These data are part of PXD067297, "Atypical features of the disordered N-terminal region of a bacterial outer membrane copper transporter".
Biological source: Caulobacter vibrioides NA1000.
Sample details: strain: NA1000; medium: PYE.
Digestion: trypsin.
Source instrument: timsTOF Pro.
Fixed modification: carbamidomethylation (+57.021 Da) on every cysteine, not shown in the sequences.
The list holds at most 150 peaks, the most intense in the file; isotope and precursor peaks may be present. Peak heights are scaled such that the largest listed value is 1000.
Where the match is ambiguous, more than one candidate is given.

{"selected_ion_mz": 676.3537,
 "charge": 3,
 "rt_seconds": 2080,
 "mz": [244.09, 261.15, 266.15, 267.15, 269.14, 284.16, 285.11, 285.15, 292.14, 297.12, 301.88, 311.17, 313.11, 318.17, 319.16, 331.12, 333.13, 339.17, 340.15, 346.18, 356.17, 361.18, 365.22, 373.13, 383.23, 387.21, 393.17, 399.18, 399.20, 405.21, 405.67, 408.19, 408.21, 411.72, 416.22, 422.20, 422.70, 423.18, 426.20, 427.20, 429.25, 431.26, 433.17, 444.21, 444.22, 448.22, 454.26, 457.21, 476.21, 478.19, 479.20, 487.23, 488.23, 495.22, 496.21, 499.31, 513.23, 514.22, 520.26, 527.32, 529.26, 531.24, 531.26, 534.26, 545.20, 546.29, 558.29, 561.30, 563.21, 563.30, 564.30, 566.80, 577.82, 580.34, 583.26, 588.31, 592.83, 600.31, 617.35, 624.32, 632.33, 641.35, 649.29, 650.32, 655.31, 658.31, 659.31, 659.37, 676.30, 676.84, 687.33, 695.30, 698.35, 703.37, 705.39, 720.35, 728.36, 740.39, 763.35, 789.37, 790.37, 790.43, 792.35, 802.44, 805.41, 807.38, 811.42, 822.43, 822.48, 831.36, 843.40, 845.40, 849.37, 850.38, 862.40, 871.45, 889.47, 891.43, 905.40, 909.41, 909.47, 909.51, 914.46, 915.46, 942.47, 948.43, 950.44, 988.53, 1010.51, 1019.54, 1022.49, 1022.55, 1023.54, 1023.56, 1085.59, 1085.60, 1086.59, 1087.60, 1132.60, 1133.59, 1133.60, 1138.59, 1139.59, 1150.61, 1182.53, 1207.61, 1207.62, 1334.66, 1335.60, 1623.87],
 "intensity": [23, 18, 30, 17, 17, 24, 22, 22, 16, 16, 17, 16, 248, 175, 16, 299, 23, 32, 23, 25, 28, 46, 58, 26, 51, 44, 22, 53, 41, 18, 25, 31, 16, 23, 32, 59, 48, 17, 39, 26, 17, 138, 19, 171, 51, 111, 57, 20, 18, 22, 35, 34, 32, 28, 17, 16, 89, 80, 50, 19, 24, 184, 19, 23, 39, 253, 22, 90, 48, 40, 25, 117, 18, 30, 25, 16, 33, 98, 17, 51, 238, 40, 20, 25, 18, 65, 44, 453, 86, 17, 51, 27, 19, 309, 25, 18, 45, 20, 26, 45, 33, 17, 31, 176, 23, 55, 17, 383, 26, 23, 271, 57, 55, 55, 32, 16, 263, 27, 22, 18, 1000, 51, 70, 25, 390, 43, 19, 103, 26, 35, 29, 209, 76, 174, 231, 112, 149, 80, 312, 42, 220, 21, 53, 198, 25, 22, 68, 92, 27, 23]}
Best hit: RSENLQDVPVSVAAISGER 0.99
Chemical formula: C84H143N27O31
Monoisotopic mass: 2026.0443 Da
Error: -2.5 ppm
Bond coverage: 14 of 18
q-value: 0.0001
From protein: TonB-dependent receptor (CCNA_02048, A0A0H3C9P0)
Position in protein: 48-66
Measured neutral mass: 2026.039 Da
Residues whose order the peaks leave open: S2-N4, G17-R19
Fragment matches: 266.15 is internal-PVS-H2O | 284.16 is internal-PVS | 292.14 is b5-NH3^2+ | 356.17 is b6-NH3^2+ | 361.18 is y3 | 383.23 is internal-VPVS | 422.20 is b7^2+ | 422.70 is b7^2+ isotope | 444.21 is internal-SENL | 448.22 is y4 | 487.23 is b4 | 520.26 is b9^2+ | 561.30 is y5 | 592.83 is y12^2+ | 600.31 is b5 | 624.32 is y18^3+ | 632.33 is y6 | 641.35 is y13-H2O^2+ | 703.37 is y7 | 728.36 is b6 | 790.43 is b15^2+ | 802.44 is y8 | 843.40 is b7 | 871.45 is y9-H2O | 889.47 is y9 | 942.47 is b8 | 988.53 is y10 | 1022.49 is b9-NH3 | 1085.60 is y11 | 1086.59 is y11 isotope | 1087.60 is y11 2nd isotope | 1138.59 is b10 | 1207.62 is b11-H2O